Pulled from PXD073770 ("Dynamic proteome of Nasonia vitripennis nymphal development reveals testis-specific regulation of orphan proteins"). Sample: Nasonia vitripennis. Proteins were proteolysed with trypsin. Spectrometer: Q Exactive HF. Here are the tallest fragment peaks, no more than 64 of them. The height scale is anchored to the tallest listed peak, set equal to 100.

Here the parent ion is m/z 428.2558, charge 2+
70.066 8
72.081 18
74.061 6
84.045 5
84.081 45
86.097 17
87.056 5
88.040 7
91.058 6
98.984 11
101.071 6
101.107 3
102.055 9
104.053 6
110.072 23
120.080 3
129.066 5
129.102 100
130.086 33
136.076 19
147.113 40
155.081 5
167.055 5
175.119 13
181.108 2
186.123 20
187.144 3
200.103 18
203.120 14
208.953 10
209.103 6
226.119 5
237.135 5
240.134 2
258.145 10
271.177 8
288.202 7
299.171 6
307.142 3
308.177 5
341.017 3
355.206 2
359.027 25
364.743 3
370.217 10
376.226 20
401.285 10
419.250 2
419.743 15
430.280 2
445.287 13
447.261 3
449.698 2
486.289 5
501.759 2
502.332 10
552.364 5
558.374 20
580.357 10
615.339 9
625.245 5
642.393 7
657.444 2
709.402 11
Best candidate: NVRPLEK
Chance of being right: 95%
Alternative assignments: none
PTMs: none | Chemical formula: C37H66N12O11 | Monoisotopic mass: 854.4974 Da | Precursor mass error: -0.4 ppm | Matched intensity: 53% | Cleavages seen: 4 of 6 | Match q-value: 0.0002 | From protein: Small ribosomal subunit protein uS10 (100115087, A0A7M7G722) | Position in protein: 30-36 | Species: Nasonia vitripennis | Order not shown by the fragments: N1-V2, P4-L5
Fragment matches:
70.066 8 imm(P)
72.081 18 imm(V)
74.061 6 none
84.045 5 imm(E-H2O)
84.081 45 imm(K-NH3)
86.097 17 imm(L/I)
87.056 5 a1
88.040 7 none
91.058 6 none
98.984 11 none
101.071 6 none
101.107 3 imm(K)
102.055 9 imm(E)
104.053 6 none
110.072 23 none
120.080 3 none
129.066 5 none
129.102 100 y1-H2O
130.086 33 y1-NH3
136.076 19 none
147.113 40 y1
155.081 5 none
167.055 5 none
175.119 13 none
181.108 2 none
186.123 20 a2
187.144 3 none
200.103 18 none
203.120 14 none
208.953 10 none
209.103 6 none
226.119 5 none
237.135 5 none
240.134 2 none
258.145 10 y2-H2O
271.177 8 none
288.202 7 none
299.171 6 none
307.142 3 none
308.177 5 none
341.017 3 none
355.206 2 b6++
359.027 25 none
364.743 3 none
370.217 10 b3
376.226 20 none
401.285 10 none
419.250 2 prec-H2O++
419.743 15 prec-NH3++
430.280 2 none
445.287 13 none
447.261 3 none
449.698 2 none
486.289 5 y4
501.759 2 none
502.332 10 none
552.364 5 a5
558.374 20 none
580.357 10 b5
615.339 9 none
625.245 5 none
642.393 7 y5
657.444 2 none
709.402 11 b6